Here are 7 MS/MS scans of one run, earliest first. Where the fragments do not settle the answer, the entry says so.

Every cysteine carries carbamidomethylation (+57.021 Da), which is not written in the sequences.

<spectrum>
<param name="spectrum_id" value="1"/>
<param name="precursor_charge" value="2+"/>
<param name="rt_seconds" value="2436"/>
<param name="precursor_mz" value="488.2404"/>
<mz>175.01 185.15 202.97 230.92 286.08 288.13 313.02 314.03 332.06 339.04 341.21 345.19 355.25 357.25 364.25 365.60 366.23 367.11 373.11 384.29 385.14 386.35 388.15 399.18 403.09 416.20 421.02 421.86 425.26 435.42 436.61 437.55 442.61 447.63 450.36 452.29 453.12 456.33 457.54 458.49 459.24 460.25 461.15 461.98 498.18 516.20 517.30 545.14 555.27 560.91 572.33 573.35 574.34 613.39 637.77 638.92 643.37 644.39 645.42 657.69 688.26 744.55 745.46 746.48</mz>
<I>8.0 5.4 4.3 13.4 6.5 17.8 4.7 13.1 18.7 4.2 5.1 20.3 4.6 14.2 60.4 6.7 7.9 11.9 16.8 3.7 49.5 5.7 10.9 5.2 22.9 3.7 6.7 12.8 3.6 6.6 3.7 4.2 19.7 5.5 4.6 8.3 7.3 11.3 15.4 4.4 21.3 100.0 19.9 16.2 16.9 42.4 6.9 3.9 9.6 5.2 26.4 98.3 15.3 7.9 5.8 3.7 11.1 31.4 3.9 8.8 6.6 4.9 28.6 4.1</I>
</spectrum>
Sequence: MVGGGGGGVER (fair)
Labelled peaks: b3 288.13 | b4 345.19 | y9-18^2 364.25 | y9^2 373.11 | b6 459.24 | y4 460.25 | y4 isotope 461.15 | b7-18 498.18 | b7 516.20 | b8-18 555.27 | b8 573.35 | y6 574.34 | y7-18 613.39 | y8 688.26 | y9 745.46 | y9 isotope 746.48

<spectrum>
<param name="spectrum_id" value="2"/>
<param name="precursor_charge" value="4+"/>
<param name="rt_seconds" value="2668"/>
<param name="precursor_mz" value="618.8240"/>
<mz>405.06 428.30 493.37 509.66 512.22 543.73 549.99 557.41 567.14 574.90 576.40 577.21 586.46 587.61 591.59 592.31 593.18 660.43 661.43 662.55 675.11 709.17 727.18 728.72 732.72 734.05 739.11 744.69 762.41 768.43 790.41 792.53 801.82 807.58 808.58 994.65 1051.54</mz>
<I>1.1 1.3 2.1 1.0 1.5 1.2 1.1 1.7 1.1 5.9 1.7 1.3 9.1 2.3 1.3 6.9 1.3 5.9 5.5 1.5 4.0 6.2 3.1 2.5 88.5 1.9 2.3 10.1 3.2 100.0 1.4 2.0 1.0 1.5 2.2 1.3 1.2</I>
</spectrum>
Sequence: unidentified

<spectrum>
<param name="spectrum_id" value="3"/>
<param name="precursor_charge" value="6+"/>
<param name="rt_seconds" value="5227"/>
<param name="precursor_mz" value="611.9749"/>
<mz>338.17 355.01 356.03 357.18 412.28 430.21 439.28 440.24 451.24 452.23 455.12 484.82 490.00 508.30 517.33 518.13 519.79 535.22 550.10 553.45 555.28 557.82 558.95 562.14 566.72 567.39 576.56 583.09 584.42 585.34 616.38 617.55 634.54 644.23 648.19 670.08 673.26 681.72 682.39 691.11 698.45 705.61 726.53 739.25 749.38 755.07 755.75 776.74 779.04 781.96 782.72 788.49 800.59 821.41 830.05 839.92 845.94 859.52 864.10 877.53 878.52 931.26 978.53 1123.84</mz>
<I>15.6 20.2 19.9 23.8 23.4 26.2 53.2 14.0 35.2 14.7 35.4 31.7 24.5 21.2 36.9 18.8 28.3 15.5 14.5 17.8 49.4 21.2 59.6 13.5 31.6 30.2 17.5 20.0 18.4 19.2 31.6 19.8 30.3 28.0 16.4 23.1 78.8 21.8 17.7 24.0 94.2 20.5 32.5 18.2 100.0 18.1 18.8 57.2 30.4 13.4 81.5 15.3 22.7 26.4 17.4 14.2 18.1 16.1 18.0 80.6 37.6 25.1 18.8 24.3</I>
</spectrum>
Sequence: unassigned

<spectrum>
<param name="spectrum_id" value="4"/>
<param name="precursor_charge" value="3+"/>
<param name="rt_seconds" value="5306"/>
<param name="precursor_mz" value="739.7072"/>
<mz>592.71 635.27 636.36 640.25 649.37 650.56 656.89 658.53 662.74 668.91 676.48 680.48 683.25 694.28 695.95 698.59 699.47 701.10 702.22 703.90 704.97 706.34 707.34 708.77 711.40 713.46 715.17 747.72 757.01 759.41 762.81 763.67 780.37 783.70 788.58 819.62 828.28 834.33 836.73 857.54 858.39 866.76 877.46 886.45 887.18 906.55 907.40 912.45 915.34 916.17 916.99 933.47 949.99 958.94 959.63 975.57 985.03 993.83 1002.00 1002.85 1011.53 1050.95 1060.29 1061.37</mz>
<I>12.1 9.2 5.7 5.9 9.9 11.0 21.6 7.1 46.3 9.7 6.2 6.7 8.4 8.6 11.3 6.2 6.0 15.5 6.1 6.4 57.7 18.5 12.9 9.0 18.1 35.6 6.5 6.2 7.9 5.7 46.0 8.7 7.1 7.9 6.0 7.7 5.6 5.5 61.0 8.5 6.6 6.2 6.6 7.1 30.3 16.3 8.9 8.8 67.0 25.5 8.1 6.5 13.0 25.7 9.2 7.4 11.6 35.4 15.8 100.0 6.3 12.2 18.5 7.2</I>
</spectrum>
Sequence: VDSSGTFVQLHLNLAQTACR (firm)
Calculated mass: 2216.1008 Da
Cleavages seen: 7 of 19
Labelled peaks: y5 635.27 | b7 694.28 | y6 706.34 | y13^2 762.81 | y15^2 886.45 | y16^2 915.34 | y8 933.47 | y18^2 1002.00

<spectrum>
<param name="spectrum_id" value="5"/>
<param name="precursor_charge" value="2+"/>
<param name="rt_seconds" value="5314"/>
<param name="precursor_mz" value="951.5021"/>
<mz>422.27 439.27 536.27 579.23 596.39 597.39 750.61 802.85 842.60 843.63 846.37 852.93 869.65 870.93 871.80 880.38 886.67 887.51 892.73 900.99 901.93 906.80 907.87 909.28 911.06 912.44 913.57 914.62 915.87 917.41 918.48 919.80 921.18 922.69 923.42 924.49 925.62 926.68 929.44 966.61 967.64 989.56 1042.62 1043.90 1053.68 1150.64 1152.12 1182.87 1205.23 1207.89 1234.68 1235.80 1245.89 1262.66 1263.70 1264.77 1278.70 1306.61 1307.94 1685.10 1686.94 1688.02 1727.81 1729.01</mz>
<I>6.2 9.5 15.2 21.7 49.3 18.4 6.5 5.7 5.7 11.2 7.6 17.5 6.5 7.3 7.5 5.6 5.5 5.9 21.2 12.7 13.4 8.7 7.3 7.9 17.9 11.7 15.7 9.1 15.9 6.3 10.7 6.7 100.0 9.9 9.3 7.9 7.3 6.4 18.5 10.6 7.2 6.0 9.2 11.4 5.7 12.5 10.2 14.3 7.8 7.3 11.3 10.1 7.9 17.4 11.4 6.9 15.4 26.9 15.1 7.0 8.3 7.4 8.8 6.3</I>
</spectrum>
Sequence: TPPFGGFREAFVPPVQR (firm)
Calculated mass: 1900.9948 Da
Cleavages seen: 6 of 16
Labelled peaks: y5-17 579.23 | y5 596.39 | y5 isotope 597.39 | y15-18^2 or b8-17 843.63 | y15^2 852.93 | y16^2 900.99 | y8 913.57 | y8 isotope 914.62 | b9 989.56 | y9 1042.62 | a12 1278.70 | b12 1306.61 | y15-17 1686.94 | y15-17 isotope 1688.02 | b16 1727.81 | b16 isotope 1729.01

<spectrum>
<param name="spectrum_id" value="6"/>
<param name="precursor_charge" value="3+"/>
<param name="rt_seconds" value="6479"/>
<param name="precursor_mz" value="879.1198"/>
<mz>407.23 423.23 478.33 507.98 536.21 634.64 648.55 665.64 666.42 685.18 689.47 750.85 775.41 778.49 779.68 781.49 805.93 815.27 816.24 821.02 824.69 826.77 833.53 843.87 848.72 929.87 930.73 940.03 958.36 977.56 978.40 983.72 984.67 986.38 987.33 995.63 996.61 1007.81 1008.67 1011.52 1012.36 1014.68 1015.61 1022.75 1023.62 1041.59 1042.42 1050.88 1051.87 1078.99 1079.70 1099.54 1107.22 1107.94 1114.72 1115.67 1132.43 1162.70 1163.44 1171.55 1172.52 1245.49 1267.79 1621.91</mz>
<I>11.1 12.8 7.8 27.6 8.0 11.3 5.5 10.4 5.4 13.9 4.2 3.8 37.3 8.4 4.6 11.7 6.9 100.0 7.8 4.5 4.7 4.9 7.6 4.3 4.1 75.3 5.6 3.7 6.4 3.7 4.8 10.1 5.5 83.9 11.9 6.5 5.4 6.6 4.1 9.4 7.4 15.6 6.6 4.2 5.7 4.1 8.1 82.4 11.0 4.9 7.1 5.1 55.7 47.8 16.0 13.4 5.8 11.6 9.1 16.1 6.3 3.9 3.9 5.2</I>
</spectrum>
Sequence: FFQLEINDPYTGPVPLDDKLASR (good)
Calculated mass: 2634.3330 Da
Cleavages seen: 9 of 22
Species: Gallus gallus
Labelled peaks: b3 423.23 | y9^2 507.98 | b4 536.21 | y12^2 634.64 | b5 665.64 | y13^2 or b11^2 685.18 | y6 689.47 | y21-18^3 775.41 | b6 778.49 | b6 isotope 779.68 | y21^3 781.49 | y15^2 815.27 | y17^2 929.87 | y18^2 986.38 | y9 1014.68 | y9 isotope 1015.61 | b18-18^2 1022.75 | y19-18^2 1041.59 | y19^2 1050.88 | y20^2 1107.22 | y21^2 1171.55 | b14 1621.91

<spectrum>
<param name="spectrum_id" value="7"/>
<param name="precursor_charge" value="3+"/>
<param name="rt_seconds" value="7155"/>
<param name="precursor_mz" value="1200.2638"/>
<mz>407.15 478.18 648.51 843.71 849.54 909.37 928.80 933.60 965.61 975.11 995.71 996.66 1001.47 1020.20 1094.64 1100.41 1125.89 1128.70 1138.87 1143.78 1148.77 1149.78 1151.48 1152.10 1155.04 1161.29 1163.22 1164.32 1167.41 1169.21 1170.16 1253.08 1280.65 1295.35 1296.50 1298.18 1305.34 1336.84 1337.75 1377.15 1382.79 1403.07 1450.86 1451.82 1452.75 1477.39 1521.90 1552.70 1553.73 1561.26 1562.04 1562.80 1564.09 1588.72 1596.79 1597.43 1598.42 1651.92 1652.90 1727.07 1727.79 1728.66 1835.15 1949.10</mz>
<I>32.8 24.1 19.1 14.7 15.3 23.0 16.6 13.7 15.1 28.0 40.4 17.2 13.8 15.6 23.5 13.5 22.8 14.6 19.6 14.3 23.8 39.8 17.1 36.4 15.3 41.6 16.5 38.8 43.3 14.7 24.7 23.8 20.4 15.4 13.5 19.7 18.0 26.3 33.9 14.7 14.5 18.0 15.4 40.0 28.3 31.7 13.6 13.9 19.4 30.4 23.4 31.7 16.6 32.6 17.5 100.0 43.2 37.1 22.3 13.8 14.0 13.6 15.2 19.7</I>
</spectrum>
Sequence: ATYLDCIKAIANNEADAISLDGGQVFEAGLAPYK (good)
Calculated mass: 3597.7661 Da
Cleavages seen: 11 of 33
Labelled peaks: y3 407.15 | y4 478.18 | y6 648.51 | b8 965.61 | y9 995.71 | y9 isotope 996.66 | y10 1094.64 | b10 1149.78 | b24^2 1253.08 | y13 1336.84 | y14 1451.82 | y14 isotope 1452.75 | b30^2 1561.26 | b31^2 1596.79 | y16 1651.92 | y16 isotope 1652.90 | b33^2 1727.07

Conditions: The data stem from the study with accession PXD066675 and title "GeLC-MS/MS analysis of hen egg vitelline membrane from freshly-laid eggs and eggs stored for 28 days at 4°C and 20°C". The sample originates from Gallus gallus. The study asks how the proteome of the hen egg vitelline membrane changes during 28 days of egg storage at 4 °C and at 20 °C. Membranes from freshly laid eggs and from stored eggs were pooled (six pools of four eggs per condition) and analysed by label-free GeLC-MS/MS in technical triplicate. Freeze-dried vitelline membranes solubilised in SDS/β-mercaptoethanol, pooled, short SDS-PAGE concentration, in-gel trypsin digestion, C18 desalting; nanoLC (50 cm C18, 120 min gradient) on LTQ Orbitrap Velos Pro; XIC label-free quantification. Experimental condition: strain: Lohmann Tradition laying hens; material: egg vitelline membrane; time: 28 days storage; treatment: storage at 4 °C. For digestion, trypsin was used. The peptides were measured on LTQ Orbitrap Velos. The fragment scans are low resolution (about ±0.5 m/z).